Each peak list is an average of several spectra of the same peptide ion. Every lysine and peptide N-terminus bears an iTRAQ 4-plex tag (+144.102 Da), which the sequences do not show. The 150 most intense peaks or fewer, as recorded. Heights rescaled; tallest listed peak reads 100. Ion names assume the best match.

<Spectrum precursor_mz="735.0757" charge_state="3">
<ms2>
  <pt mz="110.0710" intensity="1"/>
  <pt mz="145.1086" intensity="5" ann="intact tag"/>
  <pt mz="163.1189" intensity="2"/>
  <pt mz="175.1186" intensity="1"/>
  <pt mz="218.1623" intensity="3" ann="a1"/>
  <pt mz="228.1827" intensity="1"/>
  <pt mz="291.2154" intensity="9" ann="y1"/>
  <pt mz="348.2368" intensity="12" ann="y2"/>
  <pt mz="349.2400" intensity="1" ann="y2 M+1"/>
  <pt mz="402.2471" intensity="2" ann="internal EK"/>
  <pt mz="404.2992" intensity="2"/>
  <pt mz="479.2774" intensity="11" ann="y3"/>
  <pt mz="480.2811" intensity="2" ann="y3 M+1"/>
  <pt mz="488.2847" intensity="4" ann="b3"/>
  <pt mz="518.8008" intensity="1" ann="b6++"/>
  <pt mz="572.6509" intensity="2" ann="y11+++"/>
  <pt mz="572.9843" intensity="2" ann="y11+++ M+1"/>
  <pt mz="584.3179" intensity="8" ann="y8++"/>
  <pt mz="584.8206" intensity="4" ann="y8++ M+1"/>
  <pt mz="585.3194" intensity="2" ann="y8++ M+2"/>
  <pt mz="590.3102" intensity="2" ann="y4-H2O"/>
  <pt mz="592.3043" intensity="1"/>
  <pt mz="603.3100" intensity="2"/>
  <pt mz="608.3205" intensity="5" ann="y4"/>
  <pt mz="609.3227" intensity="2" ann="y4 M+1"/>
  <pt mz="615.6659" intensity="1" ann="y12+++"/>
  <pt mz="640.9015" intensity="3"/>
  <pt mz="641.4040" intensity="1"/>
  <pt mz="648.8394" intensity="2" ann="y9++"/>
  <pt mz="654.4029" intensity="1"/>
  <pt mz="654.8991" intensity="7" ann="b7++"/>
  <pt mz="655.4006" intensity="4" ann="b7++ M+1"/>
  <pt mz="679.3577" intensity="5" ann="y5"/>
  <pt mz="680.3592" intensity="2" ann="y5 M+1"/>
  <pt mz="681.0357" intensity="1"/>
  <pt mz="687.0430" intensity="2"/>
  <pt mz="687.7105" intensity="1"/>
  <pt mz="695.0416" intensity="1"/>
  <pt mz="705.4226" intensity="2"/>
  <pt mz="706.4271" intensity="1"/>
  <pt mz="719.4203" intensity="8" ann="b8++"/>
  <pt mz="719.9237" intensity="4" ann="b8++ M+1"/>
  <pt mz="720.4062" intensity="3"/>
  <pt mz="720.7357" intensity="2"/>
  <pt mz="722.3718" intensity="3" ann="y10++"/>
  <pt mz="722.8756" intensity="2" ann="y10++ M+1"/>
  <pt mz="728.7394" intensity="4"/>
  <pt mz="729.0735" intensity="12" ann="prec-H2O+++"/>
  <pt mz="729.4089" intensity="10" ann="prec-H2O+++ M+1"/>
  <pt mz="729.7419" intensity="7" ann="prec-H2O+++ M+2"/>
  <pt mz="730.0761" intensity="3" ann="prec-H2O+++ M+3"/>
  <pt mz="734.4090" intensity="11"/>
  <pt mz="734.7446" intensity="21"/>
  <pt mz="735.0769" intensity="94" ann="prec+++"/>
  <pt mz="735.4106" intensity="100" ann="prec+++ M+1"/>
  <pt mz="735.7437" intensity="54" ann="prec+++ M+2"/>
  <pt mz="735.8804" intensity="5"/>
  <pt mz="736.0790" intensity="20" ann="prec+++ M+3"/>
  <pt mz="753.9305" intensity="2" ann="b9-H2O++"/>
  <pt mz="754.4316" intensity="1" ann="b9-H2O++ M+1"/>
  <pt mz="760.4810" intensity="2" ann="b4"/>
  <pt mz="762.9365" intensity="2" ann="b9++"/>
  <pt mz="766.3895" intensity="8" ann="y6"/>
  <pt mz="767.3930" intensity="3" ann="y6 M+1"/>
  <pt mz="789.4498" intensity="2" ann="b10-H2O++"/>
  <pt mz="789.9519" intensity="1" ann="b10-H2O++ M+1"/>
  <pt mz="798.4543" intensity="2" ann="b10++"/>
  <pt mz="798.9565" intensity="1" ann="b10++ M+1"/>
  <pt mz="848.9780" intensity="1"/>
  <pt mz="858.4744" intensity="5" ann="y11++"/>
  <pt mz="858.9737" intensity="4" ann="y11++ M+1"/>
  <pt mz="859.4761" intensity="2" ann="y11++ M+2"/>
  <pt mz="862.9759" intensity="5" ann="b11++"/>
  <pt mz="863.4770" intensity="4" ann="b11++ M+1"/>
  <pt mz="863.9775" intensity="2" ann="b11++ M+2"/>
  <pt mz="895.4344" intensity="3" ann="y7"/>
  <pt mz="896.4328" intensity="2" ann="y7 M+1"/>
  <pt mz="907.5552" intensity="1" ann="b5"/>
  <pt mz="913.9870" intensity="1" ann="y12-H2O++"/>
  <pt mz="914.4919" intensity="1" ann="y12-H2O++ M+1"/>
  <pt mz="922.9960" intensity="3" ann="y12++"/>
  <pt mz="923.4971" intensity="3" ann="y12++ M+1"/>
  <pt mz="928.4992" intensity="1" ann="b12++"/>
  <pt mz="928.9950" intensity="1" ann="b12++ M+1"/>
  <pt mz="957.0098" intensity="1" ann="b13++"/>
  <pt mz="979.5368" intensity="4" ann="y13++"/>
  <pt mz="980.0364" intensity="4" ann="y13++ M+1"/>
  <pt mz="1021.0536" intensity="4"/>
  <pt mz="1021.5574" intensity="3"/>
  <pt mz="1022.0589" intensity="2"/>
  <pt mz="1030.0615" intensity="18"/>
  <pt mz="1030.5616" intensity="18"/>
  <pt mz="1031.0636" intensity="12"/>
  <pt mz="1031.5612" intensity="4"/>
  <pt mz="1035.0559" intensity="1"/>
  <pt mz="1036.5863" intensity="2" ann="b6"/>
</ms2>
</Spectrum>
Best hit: TIEKFEKESAEMGK (prob. 99%)
Molecular formula: C86[13C]12H163N21[15N]4O29S | Calculated mass: 2202.2053 Da | Backbone bonds with an ion: 13 of 13 | Order not shown by the fragments: none

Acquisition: The sample material stems from Plasmodium falciparum. These are HCD spectra.